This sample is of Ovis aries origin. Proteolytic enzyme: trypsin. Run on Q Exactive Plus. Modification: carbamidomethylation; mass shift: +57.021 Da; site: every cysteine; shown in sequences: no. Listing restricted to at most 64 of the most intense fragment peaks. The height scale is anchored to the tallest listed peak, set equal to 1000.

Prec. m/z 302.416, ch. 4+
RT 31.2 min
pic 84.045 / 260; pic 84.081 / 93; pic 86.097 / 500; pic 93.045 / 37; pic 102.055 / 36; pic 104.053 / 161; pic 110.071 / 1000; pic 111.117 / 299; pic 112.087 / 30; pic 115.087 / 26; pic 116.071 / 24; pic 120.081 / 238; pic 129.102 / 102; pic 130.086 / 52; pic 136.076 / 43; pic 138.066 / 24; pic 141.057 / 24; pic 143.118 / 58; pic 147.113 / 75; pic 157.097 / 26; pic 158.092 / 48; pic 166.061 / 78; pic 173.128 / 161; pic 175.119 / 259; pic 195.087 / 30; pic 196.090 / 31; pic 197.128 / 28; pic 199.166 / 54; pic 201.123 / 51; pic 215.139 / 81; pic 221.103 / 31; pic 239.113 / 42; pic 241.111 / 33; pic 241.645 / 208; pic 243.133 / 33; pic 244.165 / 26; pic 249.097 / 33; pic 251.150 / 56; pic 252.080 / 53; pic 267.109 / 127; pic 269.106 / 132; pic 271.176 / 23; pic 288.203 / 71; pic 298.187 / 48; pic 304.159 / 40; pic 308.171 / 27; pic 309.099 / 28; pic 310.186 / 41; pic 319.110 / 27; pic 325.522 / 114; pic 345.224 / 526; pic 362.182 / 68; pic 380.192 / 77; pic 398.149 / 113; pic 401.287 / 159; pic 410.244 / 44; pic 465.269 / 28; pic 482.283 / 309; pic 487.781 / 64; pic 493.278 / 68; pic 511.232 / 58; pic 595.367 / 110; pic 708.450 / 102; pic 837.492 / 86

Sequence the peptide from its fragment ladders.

The precursor at m/z 302.416 with charge 4+ has a neutral mass of 1205.635 Da.

y series | from C-terminus | start H2O + H+ (19.018):
y1 175.119: +156.101 = R
y2 288.203: +113.084 = L/I
y3 345.224: +57.021 = G
y4 482.283: +137.059 = H
y5 595.367: +113.084 = L/I
y6 708.450: +113.083 = L/I
y7 837.492: +129.042 = E
From the final y ion to the whole peptide (MH+): 369.15 = a gap, left open

Reading, N- to C-terminus: [369.15]ELLHGLR (unresolved stretches are given as masses). Read L as L or I.

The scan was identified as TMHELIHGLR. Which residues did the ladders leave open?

369.15: TMH, 369.147 by calculation
Calculated mass 1205.634 Da; observed 1205.635 Da.

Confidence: high, 99%
Assigned peaks: 110.071 -> Imm-H, 345.224 -> y3, 86.097 -> Imm-L/I, 482.283 -> y4, 84.045 -> Imm-E-18, 175.119 -> y1, 241.645 -> y4(2+), 104.053 -> Imm-M, 269.106 -> internal-MH, 267.109 -> internal-HE, 325.522 -> y8(3+), 398.149 -> internal-MHE, 595.367 -> y5, 708.450 -> y6, 837.492 -> y7, 215.139 -> internal-EL-28, 380.192 -> internal-HEL, 288.203 -> y2, 493.278 -> internal-HELI, 362.182 -> internal-HEL-18, 487.781 -> y8(2+), 511.232 -> internal-MHEL, 251.150 -> internal-IH, 298.187 -> y5(2+), 158.092 -> y1-17, 410.244 -> y7-18(2+), 239.113 -> internal-HE-28, 102.055 -> Imm-E, 243.133 -> internal-EL, 241.111 -> internal-MH-28, 249.097 -> internal-HE-18, 195.087 -> internal-HG, 112.087 -> Imm-R-17, 308.171 -> internal-IHG, 271.176 -> y2-17